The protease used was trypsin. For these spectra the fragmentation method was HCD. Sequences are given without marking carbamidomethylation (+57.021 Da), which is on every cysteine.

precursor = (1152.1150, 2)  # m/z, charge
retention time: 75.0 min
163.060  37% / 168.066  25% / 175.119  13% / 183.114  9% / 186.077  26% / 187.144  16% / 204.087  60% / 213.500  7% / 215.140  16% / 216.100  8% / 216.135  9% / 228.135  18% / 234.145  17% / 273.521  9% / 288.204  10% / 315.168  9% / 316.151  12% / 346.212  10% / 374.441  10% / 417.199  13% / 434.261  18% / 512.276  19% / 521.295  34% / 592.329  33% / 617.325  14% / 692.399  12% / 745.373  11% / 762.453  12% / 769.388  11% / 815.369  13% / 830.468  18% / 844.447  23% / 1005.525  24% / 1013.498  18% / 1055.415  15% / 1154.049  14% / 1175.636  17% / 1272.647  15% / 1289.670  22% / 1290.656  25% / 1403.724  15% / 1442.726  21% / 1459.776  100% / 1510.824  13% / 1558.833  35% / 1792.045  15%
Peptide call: TLSDLSQVGLNGLNEAVASSISK
Confidence: 99%
Close rivals: n/a
Formula: C97H167N27O37 | Calculated monoisotopic mass: 2302.2016 Da | Explained intensity: 52% | Cleavages seen: 11 of 22 | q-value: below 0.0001 | Precursor neutral mass: 2302.215 Da | Order not shown by the fragments: T1-L2, S3-D4, L5-Q7, G9-L10, G12-L13, N14-V17, S20-I21, S22-K23
What each peak is:
234.145 y2
434.261 y4
521.295 y5
592.329 y6
1005.525 y10
1175.636 y12
1289.670 y13
1459.776 y15
1558.833 y16
215.140 b2
417.199 b4
745.373 b7
844.447 b8
216.135 y2-H2O
1272.647 y13-NH3
512.276 b5-H2O
187.144 a2
216.100 internal SQ
228.135 internal QV
315.168 internal SQV
316.151 internal LSD